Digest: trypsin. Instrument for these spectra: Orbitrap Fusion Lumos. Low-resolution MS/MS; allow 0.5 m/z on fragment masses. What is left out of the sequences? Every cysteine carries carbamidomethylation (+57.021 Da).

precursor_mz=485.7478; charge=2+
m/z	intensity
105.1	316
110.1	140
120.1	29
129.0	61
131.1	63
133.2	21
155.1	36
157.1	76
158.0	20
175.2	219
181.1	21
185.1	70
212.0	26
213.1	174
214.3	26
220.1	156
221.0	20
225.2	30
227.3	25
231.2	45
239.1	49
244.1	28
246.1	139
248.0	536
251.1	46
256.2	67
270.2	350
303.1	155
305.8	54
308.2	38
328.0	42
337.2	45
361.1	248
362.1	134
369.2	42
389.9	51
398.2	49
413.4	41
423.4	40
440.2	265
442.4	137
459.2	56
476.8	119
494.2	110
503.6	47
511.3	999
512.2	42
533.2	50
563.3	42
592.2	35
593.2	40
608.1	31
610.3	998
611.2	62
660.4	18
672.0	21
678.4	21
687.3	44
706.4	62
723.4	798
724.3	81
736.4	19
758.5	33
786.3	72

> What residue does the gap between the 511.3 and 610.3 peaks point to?
A residue mass of 99.1, that of valine (V), matches the observed gap of 99.0.

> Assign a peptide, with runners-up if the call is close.
SCLVAHQR - 0.99

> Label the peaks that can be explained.
511.3: y(4)+; 610.3: y(5)+; 723.4: y(6)+; 248.0: b(2)+; 440.2: y(3)+; 361.1: b(3)+; 175.2: y(1)+; 220.1: a(2)+; 303.1: y(2)+; 110.1: Imm-H; 442.4: y(7)++; 476.8: precursor-H2O++; 494.2: y(4)-NH3+; 724.3: y(6)+ 13C; 157.1: y(1)-H2O+; 611.2: y(5)+ 13C; 706.4: y(6)-NH3+; 512.2: y(4)+ 13C

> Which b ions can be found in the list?
b2 and b3.

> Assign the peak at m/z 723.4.
The ion observed at m/z 723.4 is y(6)+. It represents the last 6 residues (LVAHQR), charge 1+.

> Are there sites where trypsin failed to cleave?
Missed cleavages: none.